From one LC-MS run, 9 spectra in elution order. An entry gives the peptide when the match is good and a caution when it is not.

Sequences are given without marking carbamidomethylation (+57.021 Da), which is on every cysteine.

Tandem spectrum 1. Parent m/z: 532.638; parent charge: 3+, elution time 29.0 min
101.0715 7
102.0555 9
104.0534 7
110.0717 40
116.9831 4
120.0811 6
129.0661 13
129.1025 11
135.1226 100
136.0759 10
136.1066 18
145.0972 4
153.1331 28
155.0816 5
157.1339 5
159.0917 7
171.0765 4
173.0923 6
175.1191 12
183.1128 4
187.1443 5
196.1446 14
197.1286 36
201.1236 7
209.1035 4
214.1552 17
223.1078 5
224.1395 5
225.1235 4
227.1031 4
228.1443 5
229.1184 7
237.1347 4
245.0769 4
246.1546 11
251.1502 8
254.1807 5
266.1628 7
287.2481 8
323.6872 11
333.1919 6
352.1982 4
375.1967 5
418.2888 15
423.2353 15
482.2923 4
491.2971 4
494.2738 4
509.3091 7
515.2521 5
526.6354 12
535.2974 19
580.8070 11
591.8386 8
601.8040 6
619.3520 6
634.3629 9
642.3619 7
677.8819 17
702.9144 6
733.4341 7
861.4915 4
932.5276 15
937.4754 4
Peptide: QIATLHAQVTDMK[+6.0201]K[+6.0201] (prob. 99%)
Order taken from the database: Q1-I2, T10-D11
Assigned peaks: 101.0715 (a1), 104.0534 (imm M), 110.0717 (imm H), 135.1226 (y1-H2O), 136.1066 (y1-NH3), 145.0972 (AT-CO internal), 153.1331 (y1), 155.0816 (AT-H2O internal), 173.0923 (AT internal), 183.1128 (VT-H2O internal), 201.1236 (VT internal), 209.1035 (HA internal), 214.1552 (a2), 224.1395 (b2-H2O), 225.1235 (b2-NH3), 251.1502 (LH internal), 266.1628 (MK[+6.0201] internal), 287.2481 (y2), 323.6872 (b6-H2O++), 352.1982 (TLH internal), 418.2888 (y3), 423.2353 (b8-H2O++), 509.3091 (b5-H2O), 526.6354 (parent-H2O+++), 535.2974 (y9++), 580.8070 (b11-H2O++), 591.8386 (y10++), 634.3629 (y5), 642.3619 (y11++), 677.8819 (y12++), 733.4341 (y6), 861.4915 (y7), 932.5276 (y8)

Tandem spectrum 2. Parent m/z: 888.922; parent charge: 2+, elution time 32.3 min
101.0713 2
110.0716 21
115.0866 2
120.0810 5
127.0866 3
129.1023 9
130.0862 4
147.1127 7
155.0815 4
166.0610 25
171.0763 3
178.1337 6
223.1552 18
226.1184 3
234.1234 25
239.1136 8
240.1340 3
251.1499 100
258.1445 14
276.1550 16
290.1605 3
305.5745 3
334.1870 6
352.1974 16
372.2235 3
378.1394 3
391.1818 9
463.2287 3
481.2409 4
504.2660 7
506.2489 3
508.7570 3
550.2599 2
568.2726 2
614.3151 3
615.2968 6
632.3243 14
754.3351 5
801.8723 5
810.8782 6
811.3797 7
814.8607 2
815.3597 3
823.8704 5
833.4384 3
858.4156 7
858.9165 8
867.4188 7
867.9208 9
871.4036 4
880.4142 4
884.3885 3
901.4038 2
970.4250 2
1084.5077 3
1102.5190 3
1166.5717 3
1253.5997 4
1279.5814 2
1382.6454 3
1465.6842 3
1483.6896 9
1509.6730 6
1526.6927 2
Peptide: LHTESGEFSR[+0.9840]QLDEK (prob. 90%)
Order taken from the database: L1-H2, G6-E7, S9-R10
Assigned peaks: 101.0713 (imm Q), 110.0716 (imm H), 120.0810 (imm F), 129.1023 (y1-H2O), 130.0862 (y1-NH3), 147.1127 (y1), 223.1552 (a2), 239.1136 (HT internal), 251.1499 (b2), 258.1445 (y2-H2O), 276.1550 (y2), 334.1870 (b3-H2O), 352.1974 (b3), 391.1818 (y3), 463.2287 (b4-H2O), 481.2409 (b4), 504.2660 (y4), 550.2599 (b5-H2O), 568.2726 (b5), 614.3151 (y5-H2O), 615.2968 (y5-NH3), 632.3243 (y5), 754.3351 (b7), 823.8704 (y14-NH3++), 880.4142 (parent-NH3++), 901.4038 (b8), 970.4250 (b9-H2O), 1279.5814 (y11-NH3), 1483.6896 (b13-H2O), 1509.6730 (y13-NH3), 1526.6927 (y13)

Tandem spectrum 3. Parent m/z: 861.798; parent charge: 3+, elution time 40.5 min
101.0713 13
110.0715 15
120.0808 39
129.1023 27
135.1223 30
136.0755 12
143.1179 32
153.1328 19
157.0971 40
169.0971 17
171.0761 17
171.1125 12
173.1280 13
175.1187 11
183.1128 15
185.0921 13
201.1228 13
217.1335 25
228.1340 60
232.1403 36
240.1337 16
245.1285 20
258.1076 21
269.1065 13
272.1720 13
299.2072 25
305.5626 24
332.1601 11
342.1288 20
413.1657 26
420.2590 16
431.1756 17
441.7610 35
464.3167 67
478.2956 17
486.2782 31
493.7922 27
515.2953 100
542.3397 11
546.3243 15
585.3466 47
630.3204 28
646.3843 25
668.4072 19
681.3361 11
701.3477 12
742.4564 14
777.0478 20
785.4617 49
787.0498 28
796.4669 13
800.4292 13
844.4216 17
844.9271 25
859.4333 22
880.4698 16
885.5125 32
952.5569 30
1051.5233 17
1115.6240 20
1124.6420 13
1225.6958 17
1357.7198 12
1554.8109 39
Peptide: VGAVNADK[+6.0201]HQSLGGQYGVQGFPTIK[+6.0201] (prob. 90%)
Order taken from the database: V1-G2, V4-L12, G13-Q15, G20-F21, P22-I24
Assigned peaks: 101.0713 (imm Q), 110.0715 (imm H), 120.0808 (imm F), 129.1023 (a2), 135.1223 (y1-H2O), 136.0755 (imm Y), 153.1328 (y1), 157.0971 (b2), 228.1340 (b3), 464.3167 (y4), 668.4072 (y6), 796.4669 (y7), 844.9271 (b17++), 880.4698 (b9-H2O), 952.5569 (y9), 1051.5233 (b21-H2O++), 1115.6240 (y10), 1357.7198 (y13)

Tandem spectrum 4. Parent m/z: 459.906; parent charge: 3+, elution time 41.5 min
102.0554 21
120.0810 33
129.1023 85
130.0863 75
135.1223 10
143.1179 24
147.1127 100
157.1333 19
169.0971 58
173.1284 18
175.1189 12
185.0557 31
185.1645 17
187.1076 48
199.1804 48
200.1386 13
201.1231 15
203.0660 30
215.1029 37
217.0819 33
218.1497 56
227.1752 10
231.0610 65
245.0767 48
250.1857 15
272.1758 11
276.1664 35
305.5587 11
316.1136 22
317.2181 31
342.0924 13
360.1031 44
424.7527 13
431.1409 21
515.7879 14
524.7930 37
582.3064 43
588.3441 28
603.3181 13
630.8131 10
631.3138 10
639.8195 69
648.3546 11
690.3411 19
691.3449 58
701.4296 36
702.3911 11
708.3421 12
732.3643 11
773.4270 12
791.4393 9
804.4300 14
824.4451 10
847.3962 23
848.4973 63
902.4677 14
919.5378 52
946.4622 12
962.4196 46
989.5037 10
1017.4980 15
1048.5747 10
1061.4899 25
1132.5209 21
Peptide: VDDEAFIRDVAK (prob. 99%)
Order taken from the database: none
Assigned peaks: 102.0554 (imm E), 120.0810 (imm F), 129.1023 (y1-H2O), 130.0863 (y1-NH3), 147.1127 (y1), 187.1076 (a2), 200.1386 (y2-H2O), 201.1231 (y2-NH3), 203.0660 (DD-CO internal), 215.1029 (b2), 217.0819 (DE-CO internal), 218.1497 (y2), 231.0610 (DD internal), 245.0767 (DE internal), 316.1136 (DEA internal), 317.2181 (y3), 342.0924 (DDE-H2O internal), 360.1031 (DDE internal), 424.7527 (y7++), 431.1409 (DDEA internal), 515.7879 (y9-H2O++), 524.7930 (y9++), 582.3064 (y10++), 588.3441 (y5), 630.8131 (y11-H2O++), 631.3138 (y11-H2O++ 13C), 639.8195 (y11++), 701.4296 (y6), 848.4973 (y7), 919.5378 (y8), 946.4622 (b8), 1048.5747 (y9), 1061.4899 (b9)

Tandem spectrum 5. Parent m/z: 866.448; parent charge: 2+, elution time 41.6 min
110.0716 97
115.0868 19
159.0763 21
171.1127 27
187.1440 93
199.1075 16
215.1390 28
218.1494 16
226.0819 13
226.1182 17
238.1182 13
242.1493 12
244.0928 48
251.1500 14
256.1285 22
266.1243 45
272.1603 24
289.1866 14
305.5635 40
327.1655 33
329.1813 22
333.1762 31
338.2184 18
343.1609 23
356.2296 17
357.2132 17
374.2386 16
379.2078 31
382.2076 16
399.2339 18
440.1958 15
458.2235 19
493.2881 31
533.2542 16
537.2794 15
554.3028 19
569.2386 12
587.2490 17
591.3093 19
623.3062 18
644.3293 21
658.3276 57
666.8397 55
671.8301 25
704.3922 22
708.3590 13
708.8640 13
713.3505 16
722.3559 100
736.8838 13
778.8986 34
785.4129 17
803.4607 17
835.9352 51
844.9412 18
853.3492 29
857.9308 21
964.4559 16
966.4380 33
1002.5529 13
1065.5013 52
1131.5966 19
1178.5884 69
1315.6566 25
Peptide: TPGAMEHELVLHQLR[+0.9840] (prob. 90%)
Order taken from the database: T1-P2, M5-E6, H7-E8
Assigned peaks: 110.0716 (imm H), 159.0763 (y1-NH3), 171.1127 (a2), 199.1075 (b2), 226.1182 (PGA internal), 238.1182 (b3-H2O), 242.1493 (QL internal), 251.1500 (LH internal), 256.1285 (b3), 266.1243 (HQ internal), 272.1603 (y2-NH3), 289.1866 (y2), 327.1655 (b4), 379.2078 (LHQ internal), 399.2339 (y3-H2O), 440.1958 (b5-H2O), 533.2542 (b10++), 537.2794 (y4-NH3), 554.3028 (y4), 569.2386 (b6-H2O), 587.2490 (b6), 658.3276 (b12++), 713.3505 (b13-H2O++), 722.3559 (b13++), 778.8986 (b14++), 853.3492 (b8), 857.9308 (parent-NH3++), 966.4380 (b9), 1065.5013 (b10), 1178.5884 (b11), 1315.6566 (b12)

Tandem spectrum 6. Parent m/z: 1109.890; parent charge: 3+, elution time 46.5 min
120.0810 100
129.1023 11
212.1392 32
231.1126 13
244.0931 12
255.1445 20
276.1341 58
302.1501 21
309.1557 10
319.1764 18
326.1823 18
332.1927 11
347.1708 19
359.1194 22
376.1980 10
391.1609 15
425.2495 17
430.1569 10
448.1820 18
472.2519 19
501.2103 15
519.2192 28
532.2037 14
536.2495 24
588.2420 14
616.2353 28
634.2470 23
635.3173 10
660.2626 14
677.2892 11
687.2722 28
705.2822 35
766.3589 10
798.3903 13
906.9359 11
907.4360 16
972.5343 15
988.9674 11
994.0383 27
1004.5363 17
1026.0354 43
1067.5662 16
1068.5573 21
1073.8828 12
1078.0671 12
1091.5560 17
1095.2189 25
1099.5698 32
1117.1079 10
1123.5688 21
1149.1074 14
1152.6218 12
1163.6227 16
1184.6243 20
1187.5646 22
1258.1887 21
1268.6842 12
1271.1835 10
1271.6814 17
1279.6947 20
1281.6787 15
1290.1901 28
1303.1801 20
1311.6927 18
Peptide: AGFAGDDAPRAVFPSIVGRPRHQ[+0.9840]GVMVGM[+15.9949]GQK isolated at M+2 (prob. 85%)
Order taken from the database: A1-F3, G5-D6, P9-R10, P14-V25, G28-M29, G30-K32
Assigned peaks: 120.0810 (imm F), 129.1023 (y1-H2O), 244.0931 (AGD internal), 276.1341 (b3), 319.1764 (a4), 332.1927 (y3), 347.1708 (b4), 359.1194 (AGDD internal), 391.1609 (FAGD internal), 472.2519 (y5-CH4SO), 501.2103 (b6-H2O), 519.2192 (b6), 536.2495 (y5), 616.2353 (b7-H2O), 634.2470 (b7), 635.3173 (y6), 677.2892 (a8), 687.2722 (b8-H2O), 705.2822 (b8), 766.3589 (y7), 994.0383 (y19-CH4SO++), 1026.0354 (y19++), 1067.5662 (y20-CH4SO++), 1099.5698 (y20++), 1117.1079 (y21-CH4SO++), 1149.1074 (y21++), 1152.6218 (y22-CH4SO++), 1184.6243 (y22++)

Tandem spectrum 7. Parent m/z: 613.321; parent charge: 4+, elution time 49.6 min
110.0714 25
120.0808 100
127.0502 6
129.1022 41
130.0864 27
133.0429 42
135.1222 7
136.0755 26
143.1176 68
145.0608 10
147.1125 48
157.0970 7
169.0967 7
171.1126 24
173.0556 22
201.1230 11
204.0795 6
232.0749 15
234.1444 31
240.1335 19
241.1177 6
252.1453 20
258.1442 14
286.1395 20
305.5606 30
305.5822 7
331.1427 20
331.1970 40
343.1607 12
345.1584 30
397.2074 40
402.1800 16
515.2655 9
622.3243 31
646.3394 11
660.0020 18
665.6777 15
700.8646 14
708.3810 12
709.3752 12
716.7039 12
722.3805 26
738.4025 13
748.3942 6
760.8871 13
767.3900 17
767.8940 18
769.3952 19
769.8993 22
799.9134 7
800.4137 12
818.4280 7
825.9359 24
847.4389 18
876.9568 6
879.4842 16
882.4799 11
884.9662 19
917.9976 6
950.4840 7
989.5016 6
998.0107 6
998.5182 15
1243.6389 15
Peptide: DGLGLCALIHR[+0.9840]HRPDLIDYSK (prob. 90%)
Order taken from the database: D1-G2, H12-R13, P14-D15, L16-D18
Assigned peaks: 110.0714 (imm H), 129.1022 (y1-H2O), 130.0864 (y1-NH3), 133.0429 (imm C(cam)), 136.0755 (imm Y), 145.0608 (a2), 147.1125 (y1), 173.0556 (b2), 234.1444 (y2), 258.1442 (a3), 286.1395 (b3), 331.1427 (GLC internal), 343.1607 (b4), 345.1584 (LCA internal), 397.2074 (y3), 402.1800 (GLCA internal), 622.3243 (y10++), 665.6777 (y16+++), 700.8646 (y11++), 722.3805 (y18+++), 738.4025 (y6), 760.8871 (y12-NH3++), 769.3952 (y12++), 769.8993 (y12++ 13C), 825.9359 (y13++), 882.4799 (y14++), 917.9976 (y15++), 950.4840 (y8), 989.5016 (y16-NH3++), 998.0107 (y16++), 998.5182 (y16++ 13C), 1243.6389 (y10)

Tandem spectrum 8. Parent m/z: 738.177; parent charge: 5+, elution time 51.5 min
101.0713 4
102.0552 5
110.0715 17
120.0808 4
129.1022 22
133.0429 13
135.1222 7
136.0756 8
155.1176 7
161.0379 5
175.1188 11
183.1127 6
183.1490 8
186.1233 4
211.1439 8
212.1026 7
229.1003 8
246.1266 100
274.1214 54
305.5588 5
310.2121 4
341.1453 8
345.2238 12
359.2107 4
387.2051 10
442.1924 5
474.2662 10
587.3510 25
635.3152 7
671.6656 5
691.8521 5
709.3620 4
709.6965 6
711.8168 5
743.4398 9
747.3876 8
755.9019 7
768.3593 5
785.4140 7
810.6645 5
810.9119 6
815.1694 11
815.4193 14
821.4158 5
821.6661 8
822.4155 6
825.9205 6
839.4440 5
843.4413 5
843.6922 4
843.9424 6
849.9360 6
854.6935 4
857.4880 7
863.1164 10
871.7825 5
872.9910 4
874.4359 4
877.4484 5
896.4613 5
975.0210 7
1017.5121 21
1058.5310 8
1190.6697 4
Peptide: CIIPN[+0.9840]ETKTPGAMEHELVLHQLRCNGVLEGIR isolated at M+1 (prob. 65%); or CIIPNETKTPGAMEHELVLHQ[+0.9840]LRCNGVLEGIR isolated at M+1 (prob. 10%)
Assigned peaks (top candidate): 101.0713 (imm Q), 102.0552 (imm E), 110.0715 (imm H), 133.0429 (a1), 175.1188 (y1), 183.1490 (IP-CO internal), 211.1439 (IP internal), 246.1266 (a2), 274.1214 (b2), 345.2238 (y3), 359.2107 (a3), 387.2051 (b3), 474.2662 (y4), 587.3510 (y5), 743.4398 (y7), 857.4880 (y8), 1017.5121 (y9)

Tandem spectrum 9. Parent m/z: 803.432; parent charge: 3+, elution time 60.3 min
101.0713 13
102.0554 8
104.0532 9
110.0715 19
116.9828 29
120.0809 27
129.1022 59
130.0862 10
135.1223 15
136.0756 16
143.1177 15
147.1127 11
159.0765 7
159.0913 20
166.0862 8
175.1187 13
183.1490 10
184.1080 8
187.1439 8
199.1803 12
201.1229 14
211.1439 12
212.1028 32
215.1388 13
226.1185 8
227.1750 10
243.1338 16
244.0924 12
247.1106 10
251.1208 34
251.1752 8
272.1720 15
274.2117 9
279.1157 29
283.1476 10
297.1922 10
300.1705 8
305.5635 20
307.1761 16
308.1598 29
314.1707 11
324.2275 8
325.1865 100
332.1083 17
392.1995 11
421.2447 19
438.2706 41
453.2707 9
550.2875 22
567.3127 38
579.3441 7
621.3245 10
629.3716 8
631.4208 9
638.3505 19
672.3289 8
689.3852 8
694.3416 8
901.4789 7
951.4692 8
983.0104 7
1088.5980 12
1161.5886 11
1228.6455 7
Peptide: MFLWMVTRINQQLDTKQPR isolated at M+3 (prob. 55%)
Assigned peaks: 101.0713 (imm Q), 104.0532 (imm M), 120.0809 (imm F), 159.0913 (imm W), 175.1187 (y1), 251.1208 (a2), 272.1720 (y2), 279.1157 (b2), 392.1995 (b3), 629.3716 (y5), 1161.5886 (b9-NH3)

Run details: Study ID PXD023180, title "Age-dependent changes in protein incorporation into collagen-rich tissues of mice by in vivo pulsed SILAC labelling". Sample from Mus musculus. Sample conditions: treatment: pulsed SILAC heavy lysine diet. Peptides were generated by digestion with trypsin. Fragmentation type: HCD.